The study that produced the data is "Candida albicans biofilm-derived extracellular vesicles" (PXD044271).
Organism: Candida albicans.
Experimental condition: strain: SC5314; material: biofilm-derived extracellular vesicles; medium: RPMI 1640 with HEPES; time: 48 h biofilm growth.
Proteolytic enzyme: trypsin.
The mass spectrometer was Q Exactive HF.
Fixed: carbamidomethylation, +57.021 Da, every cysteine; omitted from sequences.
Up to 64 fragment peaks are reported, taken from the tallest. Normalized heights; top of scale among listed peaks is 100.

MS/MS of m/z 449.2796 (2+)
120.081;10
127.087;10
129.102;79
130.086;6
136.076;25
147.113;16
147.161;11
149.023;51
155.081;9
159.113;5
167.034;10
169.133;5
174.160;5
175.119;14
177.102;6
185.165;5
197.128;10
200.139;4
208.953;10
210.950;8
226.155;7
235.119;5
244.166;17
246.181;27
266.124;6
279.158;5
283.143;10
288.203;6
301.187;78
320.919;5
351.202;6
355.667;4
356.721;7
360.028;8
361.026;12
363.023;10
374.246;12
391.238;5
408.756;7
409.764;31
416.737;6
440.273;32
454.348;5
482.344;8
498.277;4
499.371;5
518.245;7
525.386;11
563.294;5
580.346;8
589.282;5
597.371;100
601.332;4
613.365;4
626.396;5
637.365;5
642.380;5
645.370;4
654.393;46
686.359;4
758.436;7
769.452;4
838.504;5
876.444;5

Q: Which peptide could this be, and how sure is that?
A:
#1 RVLIDGPK (99%)

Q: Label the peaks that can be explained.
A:
| m/z | ion |
|---|---|
| 129.102 | y1-H2O |
| 130.086 | y1-NH3 |
| 147.113 | y1 |
| 226.155 | y2-H2O |
| 244.166 | y2 |
| 301.187 | y3 |
| 440.273 | precursor-H2O++ |
| 454.348 | a4 |
| 482.344 | b4 |
| 580.346 | b5-NH3 |
| 597.371 | b5 |
| 626.396 | a6 |
| 637.365 | b6-NH3 |
| 642.380 | y6 |
| 654.393 | b6 |

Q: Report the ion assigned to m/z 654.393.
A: m/z 654.393: b6, the first 6 residues (RVLIDG), charge 1+.

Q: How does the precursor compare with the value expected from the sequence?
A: That is an error of +0.3 ppm, since the calculated m/z is 449.2795.

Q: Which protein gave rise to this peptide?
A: Large ribosomal subunit protein eL14 (RPL14, A0A1D8PFL9), residues 37 to 44.

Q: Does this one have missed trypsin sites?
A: missed=1; after R1.